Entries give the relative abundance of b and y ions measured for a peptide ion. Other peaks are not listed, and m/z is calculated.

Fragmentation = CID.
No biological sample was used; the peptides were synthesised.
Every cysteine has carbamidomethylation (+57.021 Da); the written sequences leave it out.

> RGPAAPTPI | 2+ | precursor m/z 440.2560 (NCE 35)
651.357 100 b7; 229.155 73 y2; 453.257 37 b5
427.255 19 y4; 374.709 9 b8^2; 382.220 5 b4
498.292 5 y5; 550.310 2 b6; 330.202 1 y3
326.182 1 b7^2; 666.382 1 y7; 275.658 1 b6^2
748.410 1 b8; 214.130 1 b2; 132.102 1 y1
311.183 1 b3; 569.329 1 y6; 723.404 1 y8
191.614 1 b4^2

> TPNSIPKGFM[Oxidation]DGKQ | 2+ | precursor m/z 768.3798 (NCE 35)
1023.493 100 y9; 695.345 39 b13^2; 513.267 16 b5
669.330 15 y12^2; 1204.567 14 b11; 717.856 10 y13^2
798.345 9 y7; 332.193 8 y3; 738.414 7 b7
400.183 7 b4; 1223.609 6 y11; 612.308 5 y11^2
1136.577 5 y10; 942.504 4 b9; 1089.540 4 b10
1389.683 3 b13; 1261.588 3 b12; 602.787 3 b11^2
741.324 3 y6; 926.440 3 y8; 594.255 3 y5
512.250 2 y9^2; 1337.652 2 y12; 447.220 2 y4
795.436 1 b8; 313.151 1 b3; 275.171 1 y2
568.792 1 y10^2; 610.320 1 b6; 631.298 1 b12^2
398.222 1 b8^2; 463.724 1 y8^2; 471.756 1 b9^2
545.273 1 b10^2; 1434.705 1 y13

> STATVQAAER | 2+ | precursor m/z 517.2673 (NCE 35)
574.294 100 y5; 845.448 43 y8; 774.410 38 y7
673.363 37 y6; 446.236 36 y4; 460.240 28 b5
423.227 26 y8^2; 304.162 25 y2; 375.199 24 y3
361.172 15 b4; 189.087 11 b2; 588.299 11 b6
659.336 10 b7; 730.373 10 b8; 175.119 6 y1
859.416 5 b9; 473.751 4 y9^2; 260.124 2 b3
337.185 1 y6^2; 387.709 1 y7^2

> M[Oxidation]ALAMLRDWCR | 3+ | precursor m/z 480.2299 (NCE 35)
610.805 100 y9^2; 554.263 56 y8^2; 646.324 40 y10^2
453.224 39 y6^2; 219.080 18 b2; 518.744 13 y7^2
332.164 12 b3; 402.217 12 b7^2; 261.118 8 y3^2
647.326 7 b6; 403.201 7 b4; 175.119 6 y1
521.229 4 y3; 534.241 3 b5; 636.256 3 y4
335.150 3 y2; 803.427 1 b7; 918.454 1 b8
168.078 1 y2^2; 1107.519 1 y8

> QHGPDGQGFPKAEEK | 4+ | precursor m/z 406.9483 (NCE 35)
453.240 100 y8^2; 453.889 65 y13^3; 351.195 46 y6^2
545.780 18 y10^2; 517.269 16 y9^2; 296.627 13 b6^2
424.729 12 y7^2; 276.155 11 y2; 364.189 11 y10^3
389.167 9 b8^2; 268.117 9 b5^2; 360.657 8 b7^2
603.293 7 y11^2; 450.546 6 b13^3; 345.182 5 y9^3
535.226 4 b5; 592.247 4 b6; 462.702 4 b9^2
575.275 3 b11^2; 323.146 3 b3; 302.496 2 y8^3
302.669 2 y5^2; 476.235 2 y4; 701.383 2 y6
511.228 2 b10^2; 383.853 2 b11^3; 147.113 2 y1
266.125 1 b2; 604.330 1 y5; 238.621 1 y4^2
402.531 1 y11^3; 283.489 1 y7^3; 777.327 1 b8
210.603 1 b4^2; 420.199 1 b4; 234.466 1 y6^3
610.794 1 b12^2; 651.820 1 y12^2; 203.103 1 y3^2
202.115 1 y5^3; 720.306 1 b7; 405.198 1 y3
133.566 1 b2^2

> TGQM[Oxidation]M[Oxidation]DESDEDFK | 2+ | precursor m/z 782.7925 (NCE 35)
740.310 100 y6; 1271.404 89 b11; 703.758 74 y11^2
294.181 72 y2; 984.379 65 y8; 1131.415 62 y9
1278.450 59 y10; 869.352 55 y7; 538.251 47 y4
653.278 42 y5; 696.233 42 b6; 1027.334 38 b9
732.269 33 y12^2; 409.208 31 y3; 639.729 31 y10^2
434.170 22 b4; 825.275 17 b7; 1156.377 16 b10
1418.472 14 b12; 581.206 11 b5; 287.135 10 b3
912.307 7 b8; 435.180 4 y7^2; 566.211 4 y9^2
1406.509 1 y11; 1463.530 1 y12

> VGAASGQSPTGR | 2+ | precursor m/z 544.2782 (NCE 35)
789.385 100 y8; 702.353 80 y7; 517.273 60 y5
430.241 58 y4; 430.715 58 y9^2; 860.422 27 y9
466.233 24 y10^2; 645.331 22 y6; 494.744 21 y11^2
228.134 18 b3; 571.283 17 b7; 299.171 16 b4
386.203 14 b5; 658.315 12 b8; 443.225 7 b6
395.196 5 y8^2; 988.481 5 y11; 931.459 4 y10
232.140 4 y2; 856.416 3 b10; 323.169 3 y6^2
157.097 2 b2; 913.437 2 b11; 333.188 2 y3
755.368 1 b9; 175.119 1 y1

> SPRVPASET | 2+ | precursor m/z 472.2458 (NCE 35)
412.717 100 b8^2; 824.426 30 b8; 440.262 27 b4
504.230 18 y5; 695.383 18 b7; 608.352 16 b6
249.108 5 y2; 336.140 5 y3; 407.177 3 y4
341.193 3 b3; 348.195 3 b7^2; 603.298 2 y6
428.730 2 y8^2; 537.314 1 b5; 304.679 1 b6^2
185.092 1 b2; 759.400 1 y7; 269.161 1 b5^2
856.452 1 y8

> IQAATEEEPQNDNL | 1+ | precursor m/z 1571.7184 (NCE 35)
700.326 100 y6; 1326.581 17 b12; 1440.624 15 b13
872.400 14 b8; 1330.576 13 y12; 829.369 10 y7
1211.554 8 b11; 1188.501 8 y10; 1259.539 6 y11
1097.511 6 b10; 958.411 6 y8; 1087.454 4 y9
743.357 1 b7; 969.452 1 b9; 1458.634 1 y13
614.314 1 b6; 603.273 1 y5; 475.215 1 y4
485.272 1 b5

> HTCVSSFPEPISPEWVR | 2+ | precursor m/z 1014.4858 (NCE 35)
1209.626 100 y10; 983.531 65 y8; 819.345 34 b7
773.394 33 y6; 1045.441 20 b9; 686.362 18 y5
1356.695 17 y11; 1530.759 16 y13; 1255.578 15 b11
1443.727 10 y12; 1789.858 9 y15; 1342.610 8 b12
460.267 6 y3; 498.213 6 b4; 672.277 6 b6
1629.827 5 y14; 1112.573 4 y9; 1853.853 4 b16
945.956 3 y16^2; 1568.705 3 b14; 585.245 2 b5
927.430 2 b16^2; 886.478 2 y7; 916.398 2 b8
1890.906 2 y16; 815.417 2 y14^2; 1754.784 2 b15
720.335 2 b13^2; 523.224 1 b9^2; 399.145 1 b3
1142.494 1 b10; 628.292 1 b11^2; 589.309 1 y4
895.433 1 y15^2; 605.317 1 y10^2; 671.808 1 b12^2
722.367 1 y12^2; 492.269 1 y8^2

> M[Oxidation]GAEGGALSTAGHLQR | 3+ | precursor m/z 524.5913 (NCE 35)
648.836 100 y13^2; 584.315 48 y12^2; 684.355 32 y14^2
712.866 29 y15^2; 519.187 23 b6; 205.064 15 b2
555.804 15 y11^2; 491.775 14 y9^2; 610.342 13 y5
276.101 13 b3; 435.233 13 y8^2; 405.144 10 b4
681.379 7 y6; 869.459 5 y8; 416.262 4 y3
391.717 4 y7^2; 553.320 4 y4; 277.164 4 y4^2
782.427 4 y7; 703.308 3 b8; 590.224 3 b7
341.193 3 y6^2; 303.178 3 y2; 462.165 3 b5
305.675 2 y5^2; 175.119 2 y1; 578.756 2 b13^2
635.298 2 b14^2; 699.328 1 b15^2; 982.543 1 y9
527.294 1 y10^2; 790.340 1 b9; 891.388 1 b10
1019.446 1 b12; 1053.580 1 y10; 962.425 1 b11
1110.601 1 y11; 152.092 1 y2^2; 1269.589 1 b14